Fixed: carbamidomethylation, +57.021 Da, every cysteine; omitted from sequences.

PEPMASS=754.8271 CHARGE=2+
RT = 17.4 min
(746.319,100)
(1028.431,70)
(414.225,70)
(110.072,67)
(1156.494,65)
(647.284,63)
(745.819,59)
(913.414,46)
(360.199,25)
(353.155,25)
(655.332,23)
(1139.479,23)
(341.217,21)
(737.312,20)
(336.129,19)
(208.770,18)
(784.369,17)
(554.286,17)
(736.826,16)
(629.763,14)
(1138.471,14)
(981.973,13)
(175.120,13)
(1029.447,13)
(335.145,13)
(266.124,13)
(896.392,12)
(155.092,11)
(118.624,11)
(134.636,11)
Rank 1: QSHQDEETGHGQR (99%)
Mods: none | Molecular formula: C58H89N23O25 | Precursor mass error: -0.2 ppm | Backbone bonds with an ion: 9 of 12 | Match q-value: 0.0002 | Organism: Homo sapiens | Neutral mass: 1507.640 Da | Stretches of unproven order: Q1-S2, G9-H10, G11-Q12
Peak assignments:
(746.319,100) precursor-NH3++
(1028.431,70) y9
(414.225,70) unassigned
(110.072,67) Imm-H
(1156.494,65) y10
(647.284,63) y11++
(745.819,59) precursor-H2O++
(913.414,46) y8
(360.199,25) y3
(353.155,25) b3
(655.332,23) y6
(1139.479,23) y10-NH3
(341.217,21) unassigned
(737.312,20) unassigned
(336.129,19) b3-NH3
(208.770,18) unassigned
(784.369,17) y7
(554.286,17) y5
(736.826,16) unassigned
(629.763,14) unassigned
(1138.471,14) y10-H2O
(981.973,13) unassigned
(175.120,13) y1
(1029.447,13) unassigned
(335.145,13) b3-H2O
(266.124,13) internal-HQ
(896.392,12) y8-NH3
(155.092,11) unassigned
(118.624,11) unassigned
(134.636,11) unassigned

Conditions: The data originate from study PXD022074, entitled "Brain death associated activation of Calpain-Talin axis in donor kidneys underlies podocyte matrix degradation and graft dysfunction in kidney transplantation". The sample analysed here came from Homo sapiens. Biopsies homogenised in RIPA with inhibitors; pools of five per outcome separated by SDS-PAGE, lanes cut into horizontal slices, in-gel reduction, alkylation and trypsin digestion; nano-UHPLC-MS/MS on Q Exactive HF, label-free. Experimental condition: run type: fraction series; material: kidney cortex biopsy, pooled; fraction: gel slice 08. Digest: trypsin. Mass spectrometer used: Q Exactive HF.